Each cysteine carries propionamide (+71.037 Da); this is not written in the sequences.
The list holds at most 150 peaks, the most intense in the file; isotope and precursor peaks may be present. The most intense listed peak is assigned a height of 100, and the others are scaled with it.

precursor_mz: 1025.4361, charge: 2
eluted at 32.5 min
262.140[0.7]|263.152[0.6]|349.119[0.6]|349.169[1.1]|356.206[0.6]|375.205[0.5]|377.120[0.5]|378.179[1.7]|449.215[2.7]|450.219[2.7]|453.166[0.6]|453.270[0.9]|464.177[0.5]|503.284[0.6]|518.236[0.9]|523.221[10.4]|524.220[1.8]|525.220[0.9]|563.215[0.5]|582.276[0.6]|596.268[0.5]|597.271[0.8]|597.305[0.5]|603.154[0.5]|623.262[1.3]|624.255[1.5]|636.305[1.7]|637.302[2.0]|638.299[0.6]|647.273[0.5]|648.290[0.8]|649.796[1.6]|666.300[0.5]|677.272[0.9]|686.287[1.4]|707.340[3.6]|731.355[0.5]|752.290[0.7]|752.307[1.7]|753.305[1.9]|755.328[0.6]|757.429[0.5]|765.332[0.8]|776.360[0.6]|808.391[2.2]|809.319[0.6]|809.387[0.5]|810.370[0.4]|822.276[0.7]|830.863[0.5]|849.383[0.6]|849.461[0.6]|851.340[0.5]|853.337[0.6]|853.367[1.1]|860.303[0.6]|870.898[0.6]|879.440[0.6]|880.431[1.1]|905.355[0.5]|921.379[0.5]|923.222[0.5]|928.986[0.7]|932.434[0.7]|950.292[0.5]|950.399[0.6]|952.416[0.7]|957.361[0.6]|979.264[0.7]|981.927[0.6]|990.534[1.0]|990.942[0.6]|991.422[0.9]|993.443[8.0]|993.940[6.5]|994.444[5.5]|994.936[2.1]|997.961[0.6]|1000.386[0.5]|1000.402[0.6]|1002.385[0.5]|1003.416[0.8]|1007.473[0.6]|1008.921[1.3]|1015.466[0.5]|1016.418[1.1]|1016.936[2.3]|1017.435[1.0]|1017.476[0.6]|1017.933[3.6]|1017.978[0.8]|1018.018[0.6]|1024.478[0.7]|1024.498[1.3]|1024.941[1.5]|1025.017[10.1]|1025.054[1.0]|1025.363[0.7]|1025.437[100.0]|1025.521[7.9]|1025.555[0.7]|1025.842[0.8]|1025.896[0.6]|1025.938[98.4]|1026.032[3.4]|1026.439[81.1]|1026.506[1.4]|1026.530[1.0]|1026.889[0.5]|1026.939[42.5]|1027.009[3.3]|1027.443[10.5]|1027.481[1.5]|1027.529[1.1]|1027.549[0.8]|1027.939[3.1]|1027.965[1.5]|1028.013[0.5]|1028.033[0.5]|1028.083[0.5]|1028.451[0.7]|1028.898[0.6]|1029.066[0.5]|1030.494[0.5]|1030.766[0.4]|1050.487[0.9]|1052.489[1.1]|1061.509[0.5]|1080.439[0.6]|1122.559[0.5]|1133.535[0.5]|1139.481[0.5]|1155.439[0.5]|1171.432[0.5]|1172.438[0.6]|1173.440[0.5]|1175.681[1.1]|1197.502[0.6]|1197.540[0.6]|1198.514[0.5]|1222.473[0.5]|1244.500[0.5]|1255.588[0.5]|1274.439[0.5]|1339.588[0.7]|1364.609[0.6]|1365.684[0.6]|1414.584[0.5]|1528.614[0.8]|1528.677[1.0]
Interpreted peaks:
1025.44: precursor++
523.22: y4+
707.34: y6+
1016.94: precursor-NH3++
808.39: y7+
524.22: y4+ iso1
636.31: y5+
349.17: y3+
1016.42: precursor-H2O++
1017.44: precursor-NH3++ iso1
525.22: y4+ iso2
1050.49: y10+
262.14: y2+
582.28: y11-H2O++
1172.44: b10+ iso1
879.44: y8+
755.33: b14-H2O++
851.34: b15++
1000.39: b8+
809.39: y7+ iso1
1171.43: b10+
1173.44: b10+ iso2
1414.58: b13+
Match: (fo)-HLDACETMGNATAICSDK (unlikely, 35%)

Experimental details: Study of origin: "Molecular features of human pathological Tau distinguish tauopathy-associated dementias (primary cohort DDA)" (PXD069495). Organism(s): Homo sapiens. The sample: material: cerebral cortex; clinical group: chronic traumatic encephalopathy; extract: sarkosyl-insoluble fraction. Digestion protease: trypsin. The mass spectrometer used for acquisition was timsTOF Pro.